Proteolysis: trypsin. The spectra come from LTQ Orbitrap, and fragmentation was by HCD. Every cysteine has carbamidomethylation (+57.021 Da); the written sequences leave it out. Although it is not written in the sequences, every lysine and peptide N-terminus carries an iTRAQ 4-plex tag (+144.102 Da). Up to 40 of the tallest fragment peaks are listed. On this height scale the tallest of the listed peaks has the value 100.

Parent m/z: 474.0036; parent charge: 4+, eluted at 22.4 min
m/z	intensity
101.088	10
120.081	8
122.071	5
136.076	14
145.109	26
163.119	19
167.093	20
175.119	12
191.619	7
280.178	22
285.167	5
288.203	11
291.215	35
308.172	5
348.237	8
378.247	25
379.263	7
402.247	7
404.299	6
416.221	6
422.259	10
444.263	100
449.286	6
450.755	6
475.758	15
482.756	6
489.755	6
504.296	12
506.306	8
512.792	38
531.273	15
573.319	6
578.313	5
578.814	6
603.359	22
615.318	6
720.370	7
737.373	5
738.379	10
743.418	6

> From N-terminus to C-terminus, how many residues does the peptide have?
It has 15 residues.

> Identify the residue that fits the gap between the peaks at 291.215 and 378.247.
That is a gap of 87.032, so it matches serine (S) (residue mass 87.032).

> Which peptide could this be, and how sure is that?
1. YLTSEMHGARPGASK | near certain

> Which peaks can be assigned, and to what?
291.22 = y1 +K; 378.25 = y2 +S; 449.29 = y3 +A; 506.31 = y4 +G; 603.36 = y5 +P; 444.26 = y8²⁺ +GAR; 512.79 = y9²⁺ +H; 578.31 = y10²⁺ +M; 308.17 = b1 +Y; 738.38 = b5; 504.30 = b3-H2O; 720.37 = b5-H2O; 280.18 = a1; 285.17 = int(GAR); 136.08 = imm(Y); 145.11 = intact tag; 578.81 = y10²⁺ iso1

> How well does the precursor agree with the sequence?
Computed m/z 474.0027, giving +1.8 ppm error.

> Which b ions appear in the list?
b1 and b5.

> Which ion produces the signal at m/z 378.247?
It is y2 at m/z 378.247: the last 2 residues (SK), charge 1+.